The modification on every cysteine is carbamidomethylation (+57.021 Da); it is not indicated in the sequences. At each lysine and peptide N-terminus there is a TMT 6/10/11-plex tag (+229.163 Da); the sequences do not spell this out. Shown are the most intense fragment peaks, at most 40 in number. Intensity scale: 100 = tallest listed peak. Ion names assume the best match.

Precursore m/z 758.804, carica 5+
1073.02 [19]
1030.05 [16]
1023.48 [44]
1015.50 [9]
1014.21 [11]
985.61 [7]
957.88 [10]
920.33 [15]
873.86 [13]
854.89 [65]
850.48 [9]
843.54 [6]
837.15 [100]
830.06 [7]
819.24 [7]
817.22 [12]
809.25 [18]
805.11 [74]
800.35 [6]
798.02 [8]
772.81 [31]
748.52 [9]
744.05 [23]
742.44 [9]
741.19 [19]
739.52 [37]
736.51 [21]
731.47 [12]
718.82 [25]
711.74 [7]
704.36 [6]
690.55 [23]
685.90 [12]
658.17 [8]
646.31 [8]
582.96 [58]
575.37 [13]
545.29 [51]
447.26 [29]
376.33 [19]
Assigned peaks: y1 = 376.33; y2 = 447.26; y3 = 575.37; y4 = 704.36; y5 = 819.24; y6 = 920.33; y13++ = 850.48; y16++ = 1023.48; b9++ = 748.52; b10++ = 817.22; b11++ = 873.86; b21+++ = 957.88; y7-H2O = 1015.50; y16-H2O++ = 1014.21; a2 = 690.55
Possible identities: {"KMDEYVASLHLPTFDAHLTELTDEQAK": "99%"}
Modifications: only the fixed ones
Elemental formula: C161[13C]12H272N37[15N]3O52S
Monoisotopic mass: 3788.9904 Da
Intensity explained: 26%
Bond coverage: 10 of 26
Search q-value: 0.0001
Residues the ladder does not order: K1-L9, P12-F14, D15-L21

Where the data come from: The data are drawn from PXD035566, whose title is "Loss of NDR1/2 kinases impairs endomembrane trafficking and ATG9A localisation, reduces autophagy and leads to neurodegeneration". Organism of origin: Mus musculus. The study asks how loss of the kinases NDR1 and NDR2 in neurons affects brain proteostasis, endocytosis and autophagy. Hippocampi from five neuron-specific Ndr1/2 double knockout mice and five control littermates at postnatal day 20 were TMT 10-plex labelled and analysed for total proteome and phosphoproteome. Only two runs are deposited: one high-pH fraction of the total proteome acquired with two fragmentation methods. Hippocampus lysis, trypsin digestion, TMT 10-plex labelling, pooling, C18 cleanup, sequential TiO2/Fe-NTA phosphoenrichment (flow-through for total proteome), high-pH reversed-phase fractionation; DDA on Orbitrap Eclipse with HCD MS2 or SPS MS3. Sample details: strain: C57BL/6J background; material: hippocampus; time: postnatal day 20; extract: total proteome (phospho-enrichment flow-through), high-pH reversed-phase fraction; tmt mix: 5 control and 5 Ndr1/2 double knockout hippocampi; fraction: high-pH fraction 4. Digestion was done with trypsin. MS/MS on Orbitrap Eclipse, fragmentation by CID. Low-resolution MS/MS; allow 0.5 m/z on fragment masses.